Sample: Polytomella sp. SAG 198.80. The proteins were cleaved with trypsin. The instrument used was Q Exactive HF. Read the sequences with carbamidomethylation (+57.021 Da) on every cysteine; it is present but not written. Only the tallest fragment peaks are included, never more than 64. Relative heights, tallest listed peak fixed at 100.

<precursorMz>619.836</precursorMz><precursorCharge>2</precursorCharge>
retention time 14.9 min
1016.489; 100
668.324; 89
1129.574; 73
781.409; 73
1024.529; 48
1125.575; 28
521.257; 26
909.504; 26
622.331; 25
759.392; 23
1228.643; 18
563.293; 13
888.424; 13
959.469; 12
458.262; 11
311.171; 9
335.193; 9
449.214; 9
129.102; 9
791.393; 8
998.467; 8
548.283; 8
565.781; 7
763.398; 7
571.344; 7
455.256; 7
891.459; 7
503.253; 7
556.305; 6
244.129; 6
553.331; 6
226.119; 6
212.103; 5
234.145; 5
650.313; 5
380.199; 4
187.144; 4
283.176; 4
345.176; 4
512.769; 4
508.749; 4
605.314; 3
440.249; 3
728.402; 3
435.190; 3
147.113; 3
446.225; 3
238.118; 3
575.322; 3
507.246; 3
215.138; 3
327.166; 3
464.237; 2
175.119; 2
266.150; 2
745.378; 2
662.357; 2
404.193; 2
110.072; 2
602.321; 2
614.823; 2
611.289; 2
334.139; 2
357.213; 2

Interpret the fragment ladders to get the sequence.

The precursor at m/z 619.836 with charge 2+ has a neutral mass of 1237.657 Da.

Reading from the C-terminal end, the y series starts at water plus a proton (19.018):
y1 147.113: +128.095 = K
y2 234.145: +87.032 = S
y3 335.193: +101.048 = T
y4 464.237: +129.044 = E
y5 521.257: +57.020 = G
y6 668.324: +147.067 = F
y7 781.409: +113.085 = L/I
y8 909.504: +128.095 = K
y9 1024.529: +115.025 = D
y10 1125.575: +101.046 = T
Gap from the last y ion to MH+: 113.09 = L/I

The b series is read from the N-terminus and starts from a proton (1.007):
b2 215.138: +214.131 = a gap that could be L/I + T
b4 458.262: +243.124 = a gap that could be D + K, or R + S
b5 571.344: +113.082 = L/I

The matched peptide reads ITDKIFGETSK and has a calculated mass of 1237.655 Da. Note that the steps do not separate L from I.

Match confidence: 0.99
Fragment ions:
147.113,y1
234.145,y2
335.193,y3
464.237,y4
521.257,y5
668.324,y6
781.409,y7
909.504,y8
455.256,y8(2+)
1024.529,y9
512.769,y9(2+)
1125.575,y10
563.293,y10(2+)
215.138,b2
458.262,b4
571.344,b5
129.102,y1-H2O
446.225,y4-H2O
650.313,y6-H2O
763.398,y7-H2O
440.249,b4-H2O
553.331,b5-H2O
187.144,a2
244.129,int DK
327.166,int TDK-H2O
334.139,int FGE
345.176,int TDK
357.213,int DKI
435.190,int FGET